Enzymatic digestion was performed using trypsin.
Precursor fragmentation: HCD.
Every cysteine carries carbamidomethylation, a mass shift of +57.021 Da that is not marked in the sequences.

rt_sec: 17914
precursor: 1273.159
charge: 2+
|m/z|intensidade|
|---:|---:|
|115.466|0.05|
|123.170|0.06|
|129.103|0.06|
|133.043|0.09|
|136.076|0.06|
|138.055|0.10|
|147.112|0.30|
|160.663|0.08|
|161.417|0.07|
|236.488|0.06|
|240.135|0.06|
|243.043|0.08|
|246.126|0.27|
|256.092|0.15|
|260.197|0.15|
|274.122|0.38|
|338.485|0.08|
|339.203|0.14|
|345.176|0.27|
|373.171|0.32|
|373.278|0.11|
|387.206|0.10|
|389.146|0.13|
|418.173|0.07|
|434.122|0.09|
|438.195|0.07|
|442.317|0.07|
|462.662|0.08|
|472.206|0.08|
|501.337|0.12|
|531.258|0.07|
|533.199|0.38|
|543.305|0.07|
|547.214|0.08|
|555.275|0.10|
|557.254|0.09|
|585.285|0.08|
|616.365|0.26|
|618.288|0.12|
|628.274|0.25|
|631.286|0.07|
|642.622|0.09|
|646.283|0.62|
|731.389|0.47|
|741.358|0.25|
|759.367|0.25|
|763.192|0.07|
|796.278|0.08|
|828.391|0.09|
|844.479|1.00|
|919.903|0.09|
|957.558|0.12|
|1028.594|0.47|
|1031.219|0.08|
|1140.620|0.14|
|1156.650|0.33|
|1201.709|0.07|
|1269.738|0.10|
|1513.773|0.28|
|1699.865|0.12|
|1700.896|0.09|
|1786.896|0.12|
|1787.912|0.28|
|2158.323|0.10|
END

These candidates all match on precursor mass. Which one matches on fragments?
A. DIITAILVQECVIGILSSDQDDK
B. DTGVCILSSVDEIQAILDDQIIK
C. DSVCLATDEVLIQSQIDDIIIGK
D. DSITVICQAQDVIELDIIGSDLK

Option B: DTGVCILSSVDEIQAILDDQIIK.

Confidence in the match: 0.99
Assigned peaks: 147.112 (y(1)), 260.197 (y(2)), 373.278 (y(3)), 501.337 (y(4)), 616.365 (y(5)), 731.389 (y(6)), 844.479 (y(7)), 957.558 (y(8)), 1028.594 (y(9)), 1156.650 (y(10)), 1269.738 (y(11)), 373.171 (b(4)), 533.199 (b(5)), 646.283 (b(6)), 759.367 (b(7)), 129.103 (y(1)-H2O), 256.092 (b(3)-H2O), 628.274 (b(6)-H2O), 741.358 (b(7)-H2O), 828.391 (b(8)-H2O), 345.176 (a(4)), 618.288 (a(6)), 246.126 (int(CI-CO)), 274.122 (int(CI)), 387.206 (int(CIL)), 418.173 (int(TGVC)), 133.043 (immonium C(cam))